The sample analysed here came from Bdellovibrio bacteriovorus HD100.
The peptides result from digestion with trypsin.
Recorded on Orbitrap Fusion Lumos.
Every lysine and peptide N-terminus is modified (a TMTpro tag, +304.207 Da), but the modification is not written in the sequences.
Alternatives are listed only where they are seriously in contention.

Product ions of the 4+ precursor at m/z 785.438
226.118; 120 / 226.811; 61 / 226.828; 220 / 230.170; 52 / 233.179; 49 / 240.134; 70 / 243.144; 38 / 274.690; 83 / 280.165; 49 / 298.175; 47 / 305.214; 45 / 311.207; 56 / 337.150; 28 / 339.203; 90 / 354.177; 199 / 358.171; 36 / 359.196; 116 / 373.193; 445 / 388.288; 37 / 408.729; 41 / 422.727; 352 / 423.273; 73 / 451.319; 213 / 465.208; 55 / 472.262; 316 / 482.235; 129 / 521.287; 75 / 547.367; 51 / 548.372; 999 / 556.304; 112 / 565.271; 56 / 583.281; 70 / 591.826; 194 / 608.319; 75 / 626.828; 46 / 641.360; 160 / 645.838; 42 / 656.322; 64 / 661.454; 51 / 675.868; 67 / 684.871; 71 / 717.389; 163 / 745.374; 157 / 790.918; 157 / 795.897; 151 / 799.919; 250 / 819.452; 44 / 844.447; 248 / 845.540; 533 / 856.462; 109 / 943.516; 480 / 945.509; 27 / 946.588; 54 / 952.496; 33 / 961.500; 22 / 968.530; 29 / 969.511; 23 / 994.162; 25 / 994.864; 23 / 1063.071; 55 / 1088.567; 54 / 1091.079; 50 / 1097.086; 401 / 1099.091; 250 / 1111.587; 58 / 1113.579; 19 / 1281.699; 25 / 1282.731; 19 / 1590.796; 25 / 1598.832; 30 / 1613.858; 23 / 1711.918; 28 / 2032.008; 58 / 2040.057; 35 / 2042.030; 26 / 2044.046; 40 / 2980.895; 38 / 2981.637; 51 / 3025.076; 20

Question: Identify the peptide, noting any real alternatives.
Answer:
#1 TDSHVVPAAVSTELPQQQTPSLPK (confidence 99%)

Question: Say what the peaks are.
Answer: int PQ = 226.118, int PAA = 240.134, y2²⁺ = 274.690, int PSL-H2O = 280.165, int PSL = 298.175, cleaved tag = 305.214, int LPQ = 339.203, int PQQ = 354.177, int QQT = 358.171, b4²⁺ = 373.193, b5²⁺ = 422.727, y5²⁺ = 423.273, y1 = 451.319, b6²⁺ = 472.262, int PQQQ = 482.235, b2 = 521.287, y2 = 548.372, b8²⁺ = 556.304, int PQQQT = 583.281, b9²⁺ = 591.826, b3 = 608.319, b10²⁺ = 641.360, y3 = 661.454, b11-H2O²⁺ = 675.868, b11²⁺ = 684.871, a4 = 717.389, b4 = 745.374, b13-H2O²⁺ = 790.918, b13²⁺ = 799.919, b5 = 844.447, y5 = 845.540, b14²⁺ = 856.462, b6 = 943.516, y6 = 946.588, b18-NH3²⁺ = 1088.567, b10 = 1281.699, b13 = 1598.832, b14 = 1711.918

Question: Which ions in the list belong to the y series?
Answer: y1, y2, y3, y5 and y6.

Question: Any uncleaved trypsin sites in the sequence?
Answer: None.

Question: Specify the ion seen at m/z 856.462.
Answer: The ion b14²⁺ gives the peak at m/z 856.462; it corresponds to the first 14 residues (TDSHVVPAAVSTEL), charge 2+.